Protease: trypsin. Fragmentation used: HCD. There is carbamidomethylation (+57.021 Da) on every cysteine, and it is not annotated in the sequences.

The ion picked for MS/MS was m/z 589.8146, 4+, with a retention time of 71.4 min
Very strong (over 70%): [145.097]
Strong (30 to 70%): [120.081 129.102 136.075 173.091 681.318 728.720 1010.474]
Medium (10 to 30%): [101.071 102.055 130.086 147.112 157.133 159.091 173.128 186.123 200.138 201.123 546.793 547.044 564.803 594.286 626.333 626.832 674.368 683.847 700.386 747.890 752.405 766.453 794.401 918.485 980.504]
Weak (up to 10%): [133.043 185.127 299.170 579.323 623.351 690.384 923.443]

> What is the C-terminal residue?
The residue is lysine (K).

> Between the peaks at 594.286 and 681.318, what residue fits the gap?
The distance between the peaks is 87.032, which fits the residue mass of serine (S), 87.032.

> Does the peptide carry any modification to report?
The answer is no.

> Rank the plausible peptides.
TAYGKDLIKDLKSELSGNFEK
Confidence: 99%

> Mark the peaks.
102.055: Imm-E, 120.081: Imm-F, 129.102: y1-18, 130.086: y1-17, 136.075: Imm-Y, 145.097: a2, 147.112: y1, 173.091: b2, 173.128: internal LS-28, 186.123: internal GK, 201.123: internal LS, 546.793: y19^4+, 547.044: y19^4+ isotope, 594.286: y5, 626.333: y11^2+, 626.832: y11^2+ isotope, 674.368: y18^3+, 681.318: y6, 683.847: y12^2+, 728.720: y19^3+, 747.890: y13^2+, 752.405: y20^3+, 794.401: y7, 918.485: y16^2+, 923.443: y8, 1010.474: y9